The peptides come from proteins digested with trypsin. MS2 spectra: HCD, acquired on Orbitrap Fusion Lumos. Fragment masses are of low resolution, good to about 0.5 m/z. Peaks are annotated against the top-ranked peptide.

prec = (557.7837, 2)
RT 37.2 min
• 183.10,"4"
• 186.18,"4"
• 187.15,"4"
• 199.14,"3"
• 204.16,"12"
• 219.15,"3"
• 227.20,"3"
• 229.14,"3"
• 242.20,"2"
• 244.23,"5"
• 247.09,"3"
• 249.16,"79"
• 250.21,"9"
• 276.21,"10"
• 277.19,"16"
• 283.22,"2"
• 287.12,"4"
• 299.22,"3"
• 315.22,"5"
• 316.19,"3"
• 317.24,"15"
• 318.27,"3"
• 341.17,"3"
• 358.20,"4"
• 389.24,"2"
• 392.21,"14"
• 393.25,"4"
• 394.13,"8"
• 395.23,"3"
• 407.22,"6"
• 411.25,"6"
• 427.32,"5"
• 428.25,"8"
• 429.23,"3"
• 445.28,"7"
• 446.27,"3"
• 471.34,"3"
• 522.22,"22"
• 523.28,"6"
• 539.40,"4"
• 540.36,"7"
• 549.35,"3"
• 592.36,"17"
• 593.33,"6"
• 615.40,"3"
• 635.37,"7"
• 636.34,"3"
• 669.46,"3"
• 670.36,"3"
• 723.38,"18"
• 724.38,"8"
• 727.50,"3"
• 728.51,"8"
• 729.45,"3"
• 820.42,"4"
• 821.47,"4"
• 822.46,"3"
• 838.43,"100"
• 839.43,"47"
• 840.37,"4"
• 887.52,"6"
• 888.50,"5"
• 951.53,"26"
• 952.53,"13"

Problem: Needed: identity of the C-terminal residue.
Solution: Lysine, i.e. K.

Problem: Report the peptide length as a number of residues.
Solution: Length: 9 residues.

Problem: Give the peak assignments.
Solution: 204.16 is y2; 317.24 is y3; 445.28 is y4; 592.36 is y5; 723.38 is y6; 838.43 is y7; 951.53 is y8; 277.19 is b2; 392.21 is b3; 523.28 is b4; 670.36 is b5; 186.18 is y2-H2O; 299.22 is y3-H2O; 427.32 is y4-H2O; 428.25 is y4-NH3; 820.42 is y7-H2O; 821.47 is y7-NH3; 249.16 is a2; 393.25 is b3 isotope; 446.27 is y4 isotope; 593.33 is y5 isotope; 724.38 is y6 isotope; 822.46 is y7-NH3 isotope; 839.43 is y7 isotope; 952.53 is y8 isotope

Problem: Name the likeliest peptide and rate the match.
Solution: YLDMFQIGK
Conf.: 0.99
Lower-ranked matches: none found

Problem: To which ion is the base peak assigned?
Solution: mz=838.43; ion=y7; description=the last 7 residues (DMFQIGK), charge 1+

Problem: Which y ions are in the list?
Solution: y2, y3, y4, y5, y6, y7 and y8.